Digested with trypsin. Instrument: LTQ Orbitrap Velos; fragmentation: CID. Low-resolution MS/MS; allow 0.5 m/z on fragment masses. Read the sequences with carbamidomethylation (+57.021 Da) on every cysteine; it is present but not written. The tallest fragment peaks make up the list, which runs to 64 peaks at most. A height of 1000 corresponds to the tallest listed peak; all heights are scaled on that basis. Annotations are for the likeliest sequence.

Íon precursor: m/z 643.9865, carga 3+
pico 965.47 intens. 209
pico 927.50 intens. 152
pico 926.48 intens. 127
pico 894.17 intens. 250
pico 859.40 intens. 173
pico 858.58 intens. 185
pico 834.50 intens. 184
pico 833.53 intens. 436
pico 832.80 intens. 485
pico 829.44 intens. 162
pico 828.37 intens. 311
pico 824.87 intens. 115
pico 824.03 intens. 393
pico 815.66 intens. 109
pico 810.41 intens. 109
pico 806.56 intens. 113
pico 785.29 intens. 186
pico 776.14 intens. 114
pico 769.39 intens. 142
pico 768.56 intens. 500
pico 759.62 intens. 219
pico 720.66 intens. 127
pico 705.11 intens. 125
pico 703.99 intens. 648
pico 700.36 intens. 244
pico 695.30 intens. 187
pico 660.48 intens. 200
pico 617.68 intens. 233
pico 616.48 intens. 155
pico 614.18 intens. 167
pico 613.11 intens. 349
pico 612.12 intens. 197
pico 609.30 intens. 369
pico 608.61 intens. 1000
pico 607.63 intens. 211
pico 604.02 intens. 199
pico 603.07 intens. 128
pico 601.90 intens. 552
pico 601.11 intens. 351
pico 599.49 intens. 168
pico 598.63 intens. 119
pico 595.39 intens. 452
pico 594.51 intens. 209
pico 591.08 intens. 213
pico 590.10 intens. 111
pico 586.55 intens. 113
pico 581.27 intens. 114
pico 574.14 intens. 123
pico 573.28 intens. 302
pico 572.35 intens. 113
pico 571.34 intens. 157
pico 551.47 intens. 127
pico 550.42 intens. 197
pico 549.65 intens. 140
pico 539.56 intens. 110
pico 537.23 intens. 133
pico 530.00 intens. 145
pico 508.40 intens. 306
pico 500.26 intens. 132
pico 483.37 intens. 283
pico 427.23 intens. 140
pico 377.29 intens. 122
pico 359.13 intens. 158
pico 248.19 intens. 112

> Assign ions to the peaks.
b2-18 248.19
b3-18 377.29
y7^2+ or b8^2+ 483.37
y3 500.26
y4 571.34
y14^3+ 601.11
y9^2+ 604.02
y10^2+ 660.48
y5 700.36
y11^2+ 703.99
y12^2+ 768.56
y6-18 810.41
y6 828.37
y6 iso1 829.44
y13^2+ 832.80
y7 or b8 965.47

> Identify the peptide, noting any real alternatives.
  EK[Label:13C(6)15N(2)]EESIQLHQEAWER[Label:13C(6)15N(4)], 0.99

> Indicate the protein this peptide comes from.
Regulator of nonsense transcripts 2 (UPF2, Q9HAU5), residues 123 to 137.

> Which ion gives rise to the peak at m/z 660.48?
Assignment for m/z 660.48: y10^2+, i.e. the last 10 residues (IQLHQEAWER), charge 2+.

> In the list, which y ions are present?
y3, y4, y5, y6, y9, y10, y11, y12, y13 and y14.